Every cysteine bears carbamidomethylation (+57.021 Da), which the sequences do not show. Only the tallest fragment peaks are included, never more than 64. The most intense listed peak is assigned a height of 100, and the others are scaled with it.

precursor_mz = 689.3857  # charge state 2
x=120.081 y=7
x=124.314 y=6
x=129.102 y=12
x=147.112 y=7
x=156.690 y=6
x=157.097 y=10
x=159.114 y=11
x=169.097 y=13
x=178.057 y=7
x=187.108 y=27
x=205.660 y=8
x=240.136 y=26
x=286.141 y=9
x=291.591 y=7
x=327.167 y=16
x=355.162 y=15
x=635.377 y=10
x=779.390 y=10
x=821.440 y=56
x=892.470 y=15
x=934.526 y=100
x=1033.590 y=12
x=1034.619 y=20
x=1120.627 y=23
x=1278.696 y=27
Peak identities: {"147.112": "y1 +K", "635.377": "y5", "821.440": "y7 +DA", "934.526": "y8 +L", "1033.590": "y9 +V", "1120.627": "y10 +S", "1278.696": "y12 +SA", "187.108": "b2 +VS", "129.102": "y1-18", "169.097": "b2-18", "240.136": "b3-18", "327.167": "b4-18", "159.114": "a2", "120.081": "imm. F"}
Candidates, best first: {"VSASVLDAFDLLK": "99%"}
Calculated mass: 1376.7551 Da
Organism: Trichoplusia ni

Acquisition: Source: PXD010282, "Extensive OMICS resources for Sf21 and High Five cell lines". The study covers Spodoptera frugiperda and Trichoplusia ni. Proteolytic enzyme: trypsin. Fragment peaks have been charge-reduced to 1+ wherever their charge could be determined.